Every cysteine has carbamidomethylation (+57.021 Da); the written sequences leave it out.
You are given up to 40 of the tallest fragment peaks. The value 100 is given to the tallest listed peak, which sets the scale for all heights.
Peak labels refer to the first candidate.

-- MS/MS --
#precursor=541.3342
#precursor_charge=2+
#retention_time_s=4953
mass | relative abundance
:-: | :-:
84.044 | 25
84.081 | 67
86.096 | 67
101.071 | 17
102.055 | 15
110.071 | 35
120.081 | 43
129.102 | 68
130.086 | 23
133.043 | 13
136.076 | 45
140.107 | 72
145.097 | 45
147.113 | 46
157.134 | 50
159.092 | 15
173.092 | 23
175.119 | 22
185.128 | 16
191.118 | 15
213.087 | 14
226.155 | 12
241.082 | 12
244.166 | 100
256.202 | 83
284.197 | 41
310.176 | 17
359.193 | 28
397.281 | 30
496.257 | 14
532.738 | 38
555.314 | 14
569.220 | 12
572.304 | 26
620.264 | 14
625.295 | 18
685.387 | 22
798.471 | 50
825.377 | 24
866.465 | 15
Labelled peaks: {"immonium K-NH3": 84.081, "immonium L/I": 86.096, "y1-H2O": 129.102, "y1-NH3": 130.086, "y1": 147.113, "a1": 157.134, "int(DP)": 213.087, "y2-H2O": 226.155, "y2": 244.166, "a2": 256.202, "b2": 284.197, "y3": 359.193, "b3": 397.281, "y6": 572.304, "y7": 685.387, "y8": 798.471}
Best candidate: K[+56.0262]VLLGVGDPK 0.90
Calculated mass: 1080.6543 Da | Precursor mass error: -0.4 ppm | Intensity explained: 56% | Bond coverage: 6 of 9 | Protein match: Nucleolar protein 56 (NOP56, O00567) | Residues the ladder does not order: K1-V2, G5-G7

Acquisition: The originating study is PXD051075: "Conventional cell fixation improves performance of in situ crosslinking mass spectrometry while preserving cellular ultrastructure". The study covers Escherichia coli and Homo sapiens. Recorded for this sample: strain: A549; material: cells; treatment: no fixation; dose: 1 mM labeling reagent; time: 30 min labeling; medium: Ham's F-12K with 10% FBS. Protein digestion was performed with trypsin. Fragmentation: HCD; instrument: Orbitrap Eclipse.